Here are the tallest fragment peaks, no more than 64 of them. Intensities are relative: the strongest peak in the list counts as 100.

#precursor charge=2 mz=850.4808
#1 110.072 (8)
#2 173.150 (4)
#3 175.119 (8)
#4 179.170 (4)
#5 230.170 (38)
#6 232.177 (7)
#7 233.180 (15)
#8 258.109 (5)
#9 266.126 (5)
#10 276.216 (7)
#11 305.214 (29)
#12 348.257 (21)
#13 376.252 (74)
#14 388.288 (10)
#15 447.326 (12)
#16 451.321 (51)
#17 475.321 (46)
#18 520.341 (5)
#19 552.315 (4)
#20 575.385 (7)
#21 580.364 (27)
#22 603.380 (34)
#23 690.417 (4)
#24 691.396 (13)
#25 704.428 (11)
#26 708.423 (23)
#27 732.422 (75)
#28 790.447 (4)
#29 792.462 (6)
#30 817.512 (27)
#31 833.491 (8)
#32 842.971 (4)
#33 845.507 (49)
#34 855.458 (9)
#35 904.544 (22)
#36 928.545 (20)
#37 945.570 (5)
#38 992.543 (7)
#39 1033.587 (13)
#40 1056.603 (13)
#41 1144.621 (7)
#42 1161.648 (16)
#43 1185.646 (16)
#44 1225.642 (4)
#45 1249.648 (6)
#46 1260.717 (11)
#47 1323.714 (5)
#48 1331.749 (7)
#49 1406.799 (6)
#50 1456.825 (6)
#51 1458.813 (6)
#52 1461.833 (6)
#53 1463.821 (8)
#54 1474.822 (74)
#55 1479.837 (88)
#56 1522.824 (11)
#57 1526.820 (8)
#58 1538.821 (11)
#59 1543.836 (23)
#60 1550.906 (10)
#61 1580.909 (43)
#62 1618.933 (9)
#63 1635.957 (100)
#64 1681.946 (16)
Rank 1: (tmtpro)-AVQEIM(ox)QEK(tmtpro)
Certainty: 99%
Modifications: a TMTpro tag on the N-terminus, oxidation on M6 and a TMTpro tag on K9
Elemental formula: C61[13C]14H128N14[15N]4O23S
Mass error: -0.1 ppm
Share of listed intensity explained: 52%
Backbone bonds with an ion: 8 of 8
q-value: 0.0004
Organism: Homo sapiens
Neutral mass: 1698.947 Da
Fragment annotation: 451.321 [y1]; 580.364 [y2]; 708.423 [y3]; 855.458 [y4]; 1225.642 [y7]; 376.252 [b1]; 475.321 [b2]; 603.380 [b3]; 732.422 [b4]; 845.507 [b5]; 992.543 [b6]; 1249.648 [b8]; 690.417 [y3-H2O]; 691.396 [y3-NH3]; 904.544 [y5-CH4SO]; 1033.587 [y6-CH4SO]; 1161.648 [y7-CH4SO]; 1260.717 [y8-CH4SO]; 928.545 [b6-CH4SO]; 1056.603 [b7-CH4SO]; 1185.646 [b8-CH4SO]; 348.257 [a1]; 447.326 [a2]; 575.385 [a3]; 704.428 [a4]; 817.512 [a5]; 305.214 [cleaved tag]

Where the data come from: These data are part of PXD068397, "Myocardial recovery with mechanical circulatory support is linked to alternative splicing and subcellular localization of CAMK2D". Sample source (organism): Homo sapiens. The proteins underwent trypsin digestion. MS/MS acquired on Q Exactive HF-X. The peak lists were processed by MaxQuant, which moves fragments of known charge to their 1+ m/z.